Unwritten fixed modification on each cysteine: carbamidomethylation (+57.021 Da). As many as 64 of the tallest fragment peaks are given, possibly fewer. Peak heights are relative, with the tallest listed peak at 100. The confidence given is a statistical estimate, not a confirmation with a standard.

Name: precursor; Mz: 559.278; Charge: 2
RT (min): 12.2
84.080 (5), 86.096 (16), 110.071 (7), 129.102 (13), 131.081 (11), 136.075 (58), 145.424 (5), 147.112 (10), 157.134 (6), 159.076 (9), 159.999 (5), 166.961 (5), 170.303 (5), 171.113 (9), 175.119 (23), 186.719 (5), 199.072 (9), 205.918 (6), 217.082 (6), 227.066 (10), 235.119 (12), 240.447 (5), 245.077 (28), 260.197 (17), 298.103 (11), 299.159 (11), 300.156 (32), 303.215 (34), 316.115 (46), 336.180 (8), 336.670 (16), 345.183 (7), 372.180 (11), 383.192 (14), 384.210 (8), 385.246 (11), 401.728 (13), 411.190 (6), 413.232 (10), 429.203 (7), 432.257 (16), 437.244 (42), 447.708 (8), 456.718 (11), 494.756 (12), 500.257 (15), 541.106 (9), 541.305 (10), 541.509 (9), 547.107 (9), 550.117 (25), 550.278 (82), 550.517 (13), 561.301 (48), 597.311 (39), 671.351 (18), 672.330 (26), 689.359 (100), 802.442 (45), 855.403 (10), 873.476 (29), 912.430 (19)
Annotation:
689.359  y5
550.278  parent-H2O²⁺
561.301  y4
316.115  b3
802.442  y6
437.244  y7²⁺
303.215  y2
300.156  internal DAL
873.476  y7
245.077  b2
672.330  y5-NH3
175.119  y1
671.351  y5-H2O
86.096  immonium L/I
432.257  y3
336.670  y5-NH3²⁺
401.728  y6²⁺
494.756  y8²⁺
298.103  b3-H2O
227.066  b2-H2O
336.180  y5-H2O²⁺
429.203  b4
345.183  y5²⁺
411.190  b4-H2O
217.082  a2
84.080  immonium K-NH3
Putative IDs:
* EDALQEEKR 99%
PTMs: none
Chemical formula: C45H76N14O19
Explained intensity: 61%
From protein: Rhoptry protein ROP14 (ROP14, A0A125YXB1)
Precursor neutral mass: 1116.541 Da
Residues the ladder does not order: none

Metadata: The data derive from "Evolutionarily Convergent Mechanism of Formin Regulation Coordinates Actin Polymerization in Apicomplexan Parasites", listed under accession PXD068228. Species sampled: Toxoplasma gondii ME49. Bead-bound proteins boiled in reducing buffer, partly separated on 12% Bis-Tris gel, Coomassie-stained, excised, reduced, alkylated, trypsin-digested in gel; 2 h C18 nanoLC on Orbitrap Eclipse, data-dependent HCD MS2. Experimental condition: strain: ME49; extract: in-gel tryptic digest. Peptides were produced with trypsin as the protease. Run on Orbitrap Eclipse.